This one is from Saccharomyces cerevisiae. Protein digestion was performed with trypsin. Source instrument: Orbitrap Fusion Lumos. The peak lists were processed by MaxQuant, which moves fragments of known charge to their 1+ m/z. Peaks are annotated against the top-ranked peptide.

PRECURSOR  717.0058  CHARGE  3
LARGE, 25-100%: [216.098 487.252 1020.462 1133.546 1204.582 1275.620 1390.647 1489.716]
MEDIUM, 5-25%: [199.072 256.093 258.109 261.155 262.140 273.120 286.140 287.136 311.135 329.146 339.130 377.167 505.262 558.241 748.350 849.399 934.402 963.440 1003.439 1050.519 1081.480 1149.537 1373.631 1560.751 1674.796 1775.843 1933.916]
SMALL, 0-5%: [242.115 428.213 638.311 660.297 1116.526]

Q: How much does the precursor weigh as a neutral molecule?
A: In daltons, 2147.996, from (m/z − 1.00728) × 3.

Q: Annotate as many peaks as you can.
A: y2 = 262.14 | y3 = 377.17 | y4 = 505.26 | y6 = 748.35 | y7 = 849.40 | y8 = 963.44 | y9 = 1020.46 | y10 = 1133.55 | y11 = 1204.58 | y12 = 1275.62 | y12^2 = 638.31 | y13 = 1390.65 | y14 = 1489.72 | y15 = 1560.75 | y16 = 1674.80 | y17 = 1775.84 | y19 = 1933.92 | b2 = 216.10 | b3 = 273.12 | b7 = 660.30 | y4-18 = 487.25 | y9-17 = 1003.44 | y10-17 = 1116.53 | y13-17 = 1373.63 | b2-17 = 199.07 | b3-17 = 256.09 | int. DAA = 258.11 | int. AVD = 286.14 | int. TNA = 287.14

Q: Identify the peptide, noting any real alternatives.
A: TNGTTNAVDAALGNTNEKDDK
Reliability: very strong, 99%

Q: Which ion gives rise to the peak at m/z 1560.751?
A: m/z 1560.751 = y15; the last 15 residues (AVDAALGNTNEKDDK), charge 1+.

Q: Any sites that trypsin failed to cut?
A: 1; cleavage was missed after K18.

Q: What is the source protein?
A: DnaJ-like protein 1 (DJP1, P40564), residues 141 to 161.

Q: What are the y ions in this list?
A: y2, y3, y4, y6, y7, y8, y9, y10, y11, y12, y13, y14, y15, y16, y17 and y19.